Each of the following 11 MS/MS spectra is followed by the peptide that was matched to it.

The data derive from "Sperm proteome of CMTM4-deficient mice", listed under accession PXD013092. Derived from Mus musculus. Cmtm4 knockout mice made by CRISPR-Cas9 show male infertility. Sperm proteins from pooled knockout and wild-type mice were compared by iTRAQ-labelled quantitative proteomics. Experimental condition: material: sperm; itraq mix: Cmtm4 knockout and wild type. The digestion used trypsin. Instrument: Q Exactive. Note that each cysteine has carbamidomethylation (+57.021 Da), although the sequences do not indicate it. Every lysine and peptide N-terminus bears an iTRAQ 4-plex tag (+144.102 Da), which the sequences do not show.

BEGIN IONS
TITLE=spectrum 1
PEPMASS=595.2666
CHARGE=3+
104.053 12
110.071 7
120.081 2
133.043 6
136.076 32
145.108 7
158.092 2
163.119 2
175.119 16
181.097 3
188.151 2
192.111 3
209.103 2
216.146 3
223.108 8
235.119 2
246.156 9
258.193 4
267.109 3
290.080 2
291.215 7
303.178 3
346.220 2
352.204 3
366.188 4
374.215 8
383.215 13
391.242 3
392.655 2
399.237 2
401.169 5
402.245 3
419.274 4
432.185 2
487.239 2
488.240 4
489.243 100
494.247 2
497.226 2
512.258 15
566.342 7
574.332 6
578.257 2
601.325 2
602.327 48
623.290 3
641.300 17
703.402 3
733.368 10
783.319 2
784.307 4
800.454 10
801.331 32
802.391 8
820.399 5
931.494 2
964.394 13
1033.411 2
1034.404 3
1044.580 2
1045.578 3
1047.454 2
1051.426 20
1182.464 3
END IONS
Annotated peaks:
175.119: y(1)
246.156: y(2)
383.215: y(3)
192.111: y(3)++
512.258: y(4)
641.300: y(5)
801.331: y(6)
401.169: y(6)++
964.394: y(7)
1051.426: y(8)
1182.464: y(9)
216.146: b(1)
303.178: b(2)
374.215: b(3)
489.243: b(4)
602.327: b(5)
733.368: b(6)
820.399: b(7)
158.092: y(1)-NH3
366.188: y(3)-NH3
494.247: y(4)-H2O
623.290: y(5)-H2O
783.319: y(6)-H2O
784.307: y(6)-NH3
392.655: y(6)-NH3++
1033.411: y(8)-H2O
1034.404: y(8)-NH3
802.391: b(7)-H2O
188.151: a(1)
346.220: a(3)
574.332: a(5)
209.103: int. HA
267.109: int. EH
290.080: int. CE
104.053: imm. M
110.071: imm. H
133.043: imm. C(cam)
136.076: imm. Y
145.108: whole tag
Likeliest peptide: ASADLMSYCEEHAR [99%]
Chemical formula: C70[13C]3H114N21[15N]O26S2
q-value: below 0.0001

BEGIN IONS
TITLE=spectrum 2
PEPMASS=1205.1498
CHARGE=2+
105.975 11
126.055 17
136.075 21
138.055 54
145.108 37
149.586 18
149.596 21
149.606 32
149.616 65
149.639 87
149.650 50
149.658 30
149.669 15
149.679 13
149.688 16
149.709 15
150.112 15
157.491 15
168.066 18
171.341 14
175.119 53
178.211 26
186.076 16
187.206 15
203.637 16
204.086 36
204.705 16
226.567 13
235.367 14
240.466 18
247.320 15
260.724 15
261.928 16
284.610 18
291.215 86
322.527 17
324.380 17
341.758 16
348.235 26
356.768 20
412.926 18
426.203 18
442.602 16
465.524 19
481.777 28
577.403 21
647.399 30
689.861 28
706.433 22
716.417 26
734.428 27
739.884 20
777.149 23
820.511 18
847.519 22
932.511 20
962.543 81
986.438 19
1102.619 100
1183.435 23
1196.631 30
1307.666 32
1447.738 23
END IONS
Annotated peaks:
175.119: y(1)
932.511: y(9)
1102.619: y(11)
1447.738: y(14)
647.399: b(3)
734.428: b(4)
847.519: b(5)
962.543: b(6)
1307.666: b(9)
689.861: b(10)++
716.417: b(4)-H2O
706.433: a(4)
1196.631: parent-NH3++
145.108: whole tag
Likeliest peptide: KTESIDVMDAVGSNIVVSTR [90%]
Chemical formula: C96[13C]6H177N27[15N]2O35S
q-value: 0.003

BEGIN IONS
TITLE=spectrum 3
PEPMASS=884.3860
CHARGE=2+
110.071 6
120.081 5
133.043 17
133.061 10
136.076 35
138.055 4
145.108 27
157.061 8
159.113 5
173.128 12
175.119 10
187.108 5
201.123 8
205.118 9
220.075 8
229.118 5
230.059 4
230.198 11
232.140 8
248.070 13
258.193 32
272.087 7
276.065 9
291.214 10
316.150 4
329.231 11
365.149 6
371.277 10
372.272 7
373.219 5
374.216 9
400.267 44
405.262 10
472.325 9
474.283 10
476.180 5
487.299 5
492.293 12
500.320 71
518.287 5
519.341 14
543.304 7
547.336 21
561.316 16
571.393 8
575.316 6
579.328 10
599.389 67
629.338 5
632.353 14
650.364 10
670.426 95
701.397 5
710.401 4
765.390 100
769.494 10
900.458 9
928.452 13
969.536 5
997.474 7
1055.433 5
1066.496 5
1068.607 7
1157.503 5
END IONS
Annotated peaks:
205.118: y(2)
365.149: y(3)
258.193: b(1)
405.262: b(2)
492.293: b(3)
579.328: b(4)
650.364: b(5)
765.390: b(6)
928.452: b(7)
187.108: y(2)-H2O
474.283: b(3)-H2O
561.316: b(4)-H2O
632.353: b(5)-H2O
1157.503: b(9)-H2O
230.198: a(1)
900.458: a(7)
316.150: int. SLD
476.180: int. CSLD
120.081: imm. F
133.043: imm. C(cam)
136.076: imm. Y
145.108: whole tag
Likeliest peptide: LFSSADYCSLDCSV [99%]
Chemical formula: C72[13C]3H114N17[15N]O27S2
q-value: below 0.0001

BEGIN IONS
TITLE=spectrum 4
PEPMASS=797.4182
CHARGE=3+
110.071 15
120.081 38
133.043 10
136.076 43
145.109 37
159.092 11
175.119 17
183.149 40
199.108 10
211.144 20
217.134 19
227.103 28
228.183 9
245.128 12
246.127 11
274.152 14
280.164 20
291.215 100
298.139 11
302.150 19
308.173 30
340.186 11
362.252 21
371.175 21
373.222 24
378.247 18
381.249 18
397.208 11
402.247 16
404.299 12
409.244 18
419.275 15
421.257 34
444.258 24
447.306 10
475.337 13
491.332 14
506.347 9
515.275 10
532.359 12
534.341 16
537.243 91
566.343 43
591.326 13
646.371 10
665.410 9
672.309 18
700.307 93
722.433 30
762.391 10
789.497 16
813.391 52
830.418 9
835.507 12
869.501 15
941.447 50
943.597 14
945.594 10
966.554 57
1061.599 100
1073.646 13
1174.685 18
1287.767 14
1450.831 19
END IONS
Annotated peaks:
291.215: y(1)
419.275: y(2)
566.343: y(3)
665.410: y(4)
722.433: y(5)
869.501: y(6)
966.554: y(7)
308.173: b(1)
537.243: b(3)
700.307: b(4)
813.391: b(5)
941.447: b(6)
402.247: y(2)-NH3
672.309: a(4)
183.149: int. PI-CO
211.144: int. PI
217.134: int. PF-CO
245.128: int. PF
302.150: int. PFG
371.175: int. PIC
120.081: imm. F
133.043: imm. C(cam)
136.076: imm. Y
145.109: whole tag
Likeliest peptide: YNDYIQPICLPFGVFQK [99%]
Chemical formula: C108[13C]6H168N24[15N]2O28S
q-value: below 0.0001

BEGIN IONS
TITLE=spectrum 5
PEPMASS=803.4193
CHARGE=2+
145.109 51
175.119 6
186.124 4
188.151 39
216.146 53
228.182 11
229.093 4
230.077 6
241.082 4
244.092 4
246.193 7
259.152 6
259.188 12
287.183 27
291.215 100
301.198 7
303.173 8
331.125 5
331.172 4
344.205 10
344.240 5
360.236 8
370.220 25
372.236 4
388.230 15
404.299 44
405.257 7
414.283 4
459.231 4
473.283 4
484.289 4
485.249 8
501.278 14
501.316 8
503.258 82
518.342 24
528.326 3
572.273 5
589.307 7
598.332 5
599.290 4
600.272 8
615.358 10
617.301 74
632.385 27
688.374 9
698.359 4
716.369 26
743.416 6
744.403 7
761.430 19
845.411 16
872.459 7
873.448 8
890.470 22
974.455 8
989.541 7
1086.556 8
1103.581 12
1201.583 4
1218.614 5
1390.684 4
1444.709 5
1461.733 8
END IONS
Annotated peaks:
291.215: y(1)
404.299: y(2)
518.342: y(3)
632.385: y(4)
761.430: y(5)
890.470: y(6)
989.541: y(7)
1103.581: y(8)
1218.614: y(9)
1390.684: y(11)
216.146: b(1)
287.183: b(2)
388.230: b(3)
503.258: b(4)
617.301: b(5)
716.369: b(6)
845.411: b(7)
974.455: b(8)
501.316: y(3)-NH3
615.358: y(4)-NH3
743.416: y(5)-H2O
744.403: y(5)-NH3
872.459: y(6)-H2O
873.448: y(6)-NH3
1086.556: y(8)-NH3
1201.583: y(9)-NH3
370.220: b(3)-H2O
485.249: b(4)-H2O
599.290: b(5)-H2O
600.272: b(5)-NH3
698.359: b(6)-H2O
188.151: a(1)
259.188: a(2)
360.236: a(3)
589.307: a(5)
688.374: a(6)
229.093: int. NN
230.077: int. DN
244.092: int. EN
331.125: int. TDN
145.109: whole tag
Likeliest peptide: AATDNVEENNLK [99%]
Chemical formula: C61[13C]6H112N18[15N]2O25
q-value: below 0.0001

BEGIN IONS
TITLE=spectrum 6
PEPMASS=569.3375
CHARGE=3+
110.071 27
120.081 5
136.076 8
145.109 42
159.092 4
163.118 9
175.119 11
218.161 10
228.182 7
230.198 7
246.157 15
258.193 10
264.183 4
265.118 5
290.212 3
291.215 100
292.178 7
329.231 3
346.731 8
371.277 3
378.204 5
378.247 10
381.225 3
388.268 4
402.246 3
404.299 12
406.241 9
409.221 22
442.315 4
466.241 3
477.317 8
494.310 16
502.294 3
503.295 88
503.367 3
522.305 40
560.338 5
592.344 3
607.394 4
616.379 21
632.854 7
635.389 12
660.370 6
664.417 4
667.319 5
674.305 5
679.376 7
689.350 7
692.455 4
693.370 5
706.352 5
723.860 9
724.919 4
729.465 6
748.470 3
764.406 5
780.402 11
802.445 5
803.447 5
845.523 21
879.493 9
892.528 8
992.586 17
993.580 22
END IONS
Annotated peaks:
291.215: y(1)
692.455: y(3)
346.731: y(3)++
632.854: y(9)++
724.919: y(11)++
258.193: b(1)
329.231: b(2)
442.315: b(3)
402.246: y(2)-H2O
230.198: a(1)
145.109: whole tag
Likeliest peptide: LALGGLTEDKEK [90%]
Chemical formula: C67[13C]9H132N17[15N]3O23
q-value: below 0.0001

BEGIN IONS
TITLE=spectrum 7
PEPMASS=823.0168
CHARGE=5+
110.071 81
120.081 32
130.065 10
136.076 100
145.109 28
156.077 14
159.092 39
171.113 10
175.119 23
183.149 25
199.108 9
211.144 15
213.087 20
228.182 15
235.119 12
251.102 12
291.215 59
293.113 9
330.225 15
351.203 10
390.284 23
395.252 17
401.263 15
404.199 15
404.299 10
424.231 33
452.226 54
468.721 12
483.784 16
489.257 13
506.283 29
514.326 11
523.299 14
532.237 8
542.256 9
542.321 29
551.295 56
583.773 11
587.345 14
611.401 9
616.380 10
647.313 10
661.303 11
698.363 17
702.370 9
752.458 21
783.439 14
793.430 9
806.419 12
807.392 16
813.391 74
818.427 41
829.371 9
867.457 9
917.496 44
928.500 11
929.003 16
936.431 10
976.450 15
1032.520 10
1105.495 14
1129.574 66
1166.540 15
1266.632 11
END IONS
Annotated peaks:
175.119: y(1)
506.283: y(4)
818.427: y(7)
917.496: y(8)
1032.520: y(9)
1129.574: y(10)
1266.632: y(11)
867.457: y(16)++
452.226: b(3)
551.295: b(4)
698.363: b(5)
813.391: b(6)
976.450: b(7)
1105.495: b(8)
489.257: y(4)-NH3
424.231: a(3)
523.299: a(4)
171.113: int. IG
183.149: int. PL-CO
199.108: int. PT
211.144: int. PL
213.087: int. PD
235.119: int. HP
293.113: int. YE
330.225: int. GK
401.263: int. AGK
587.345: int. WAGK
110.071: imm. H
120.081: imm. F
136.076: imm. Y
159.092: imm. W
145.109: whole tag
Likeliest peptide: SGYVFDYEYDWAGKPLPTPIGTVHPDVPSQPPHR [90%]
Chemical formula: C186[13C]6H276N46[15N]2O53
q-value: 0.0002

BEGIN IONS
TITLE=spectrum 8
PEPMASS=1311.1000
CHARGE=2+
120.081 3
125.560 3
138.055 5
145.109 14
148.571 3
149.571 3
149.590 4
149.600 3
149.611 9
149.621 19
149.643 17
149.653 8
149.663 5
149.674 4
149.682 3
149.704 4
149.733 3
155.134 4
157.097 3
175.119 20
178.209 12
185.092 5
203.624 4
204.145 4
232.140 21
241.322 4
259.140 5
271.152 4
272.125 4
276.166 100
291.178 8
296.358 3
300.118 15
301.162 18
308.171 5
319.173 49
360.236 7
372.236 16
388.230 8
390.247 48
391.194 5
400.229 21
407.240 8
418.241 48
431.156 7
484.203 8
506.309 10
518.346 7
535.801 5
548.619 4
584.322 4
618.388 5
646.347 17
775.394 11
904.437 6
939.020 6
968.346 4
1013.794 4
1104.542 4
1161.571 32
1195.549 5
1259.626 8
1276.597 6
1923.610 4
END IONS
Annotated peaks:
175.119: y(1)
276.166: y(2)
391.194: y(3)
646.347: y(6)
775.394: y(7)
904.437: y(8)
1104.542: y(10)
1161.571: y(11)
1276.597: y(12)
232.140: b(1)
319.173: b(2)
418.241: b(3)
259.140: y(2)-NH3
301.162: b(2)-H2O
400.229: b(3)-H2O
584.322: b(5)-H2O
204.145: a(1)
291.178: a(2)
390.247: a(3)
157.097: int. GV
185.092: int. PS
272.125: int. SPS
300.118: int. PSD
431.156: int. DWE
484.203: int. PSPSD
145.109: whole tag
Likeliest peptide: SSVPSPSDWEEDGSLEEGVVDTR [99%]
Chemical formula: C107[13C]3H169N28[15N]O45
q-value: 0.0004

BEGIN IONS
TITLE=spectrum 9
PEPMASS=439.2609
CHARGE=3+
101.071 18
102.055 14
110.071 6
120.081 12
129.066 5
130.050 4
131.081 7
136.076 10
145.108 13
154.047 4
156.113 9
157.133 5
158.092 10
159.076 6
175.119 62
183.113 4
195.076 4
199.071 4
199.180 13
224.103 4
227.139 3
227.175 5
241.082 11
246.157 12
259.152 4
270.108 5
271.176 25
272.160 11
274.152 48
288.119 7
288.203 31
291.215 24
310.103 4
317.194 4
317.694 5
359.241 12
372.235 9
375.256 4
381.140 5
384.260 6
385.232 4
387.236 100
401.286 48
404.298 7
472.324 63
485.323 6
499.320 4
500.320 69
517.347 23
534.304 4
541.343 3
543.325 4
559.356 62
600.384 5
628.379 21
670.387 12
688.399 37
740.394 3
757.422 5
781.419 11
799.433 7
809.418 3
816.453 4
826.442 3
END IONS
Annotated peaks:
175.119: y(1)
288.203: y(2)
401.286: y(3)
472.324: y(4)
559.356: y(5)
688.399: y(6)
816.453: y(7)
274.152: b(1)
387.236: b(2)
500.320: b(3)
628.379: b(4)
757.422: b(5)
158.092: y(1)-NH3
271.176: y(2)-NH3
384.260: y(3)-NH3
541.343: y(5)-H2O
670.387: y(6)-H2O
799.433: y(7)-NH3
740.394: b(5)-NH3
826.442: b(6)-H2O
246.157: a(1)
359.241: a(2)
600.384: a(4)
131.081: int. SA-CO
159.076: int. SA
199.180: int. LL-CO
227.175: int. LL
270.108: int. ESA-H2O
272.160: int. SAL
288.119: int. ESA
101.071: imm. Q
102.055: imm. E
145.108: whole tag
Likeliest peptide: ELLQESALIR [99%]
Chemical formula: C55[13C]3H102N15[15N]O18
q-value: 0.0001

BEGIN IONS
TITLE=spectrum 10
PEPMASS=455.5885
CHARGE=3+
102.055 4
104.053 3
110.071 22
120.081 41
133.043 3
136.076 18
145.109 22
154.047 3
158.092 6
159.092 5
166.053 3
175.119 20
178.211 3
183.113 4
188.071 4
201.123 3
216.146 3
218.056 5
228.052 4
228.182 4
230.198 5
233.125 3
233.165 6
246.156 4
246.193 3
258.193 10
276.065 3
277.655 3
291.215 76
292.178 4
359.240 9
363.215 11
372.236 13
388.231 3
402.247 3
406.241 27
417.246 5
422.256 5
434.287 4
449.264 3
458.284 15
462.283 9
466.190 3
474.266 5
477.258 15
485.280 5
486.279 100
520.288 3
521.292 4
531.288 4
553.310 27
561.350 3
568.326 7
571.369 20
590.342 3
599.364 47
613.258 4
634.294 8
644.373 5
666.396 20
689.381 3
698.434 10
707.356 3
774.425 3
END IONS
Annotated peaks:
175.119: y(1)
246.156: y(2)
359.240: y(3)
474.266: y(4)
634.294: y(5)
216.146: b(1)
363.215: b(2)
462.283: b(3)
561.350: b(4)
158.092: y(1)-NH3
434.287: a(3)
120.081: imm. F
133.043: imm. C(cam)
145.109: whole tag
Likeliest peptide: AFVVGICDLAR [99%]
Chemical formula: C58[13C]3H101N16[15N]O16S
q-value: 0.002

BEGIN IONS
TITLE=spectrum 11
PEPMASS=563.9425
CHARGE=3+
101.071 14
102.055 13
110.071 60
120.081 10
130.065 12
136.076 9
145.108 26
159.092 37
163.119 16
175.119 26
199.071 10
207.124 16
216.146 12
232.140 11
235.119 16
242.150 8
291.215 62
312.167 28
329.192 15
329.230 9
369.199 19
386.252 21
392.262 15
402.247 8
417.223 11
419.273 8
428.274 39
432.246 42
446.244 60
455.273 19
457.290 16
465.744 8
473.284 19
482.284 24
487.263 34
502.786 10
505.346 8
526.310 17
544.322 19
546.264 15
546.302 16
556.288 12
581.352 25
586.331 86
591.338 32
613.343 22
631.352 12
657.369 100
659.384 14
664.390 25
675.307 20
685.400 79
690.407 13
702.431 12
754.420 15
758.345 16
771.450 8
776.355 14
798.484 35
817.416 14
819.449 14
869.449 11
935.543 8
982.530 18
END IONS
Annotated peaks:
175.119: y(1)
232.140: y(2)
369.199: y(3)
482.284: y(4)
581.352: y(5)
417.223: b(3)
546.264: b(4)
675.307: b(5)
776.355: b(6)
664.390: y(6)-CH4SO
102.055: imm. E
110.071: imm. H
159.092: imm. W
145.108: whole tag
Likeliest peptide: NSAEETWM(ox)VIHGR [99%]
Chemical formula: C69[13C]3H112N21[15N]O23S
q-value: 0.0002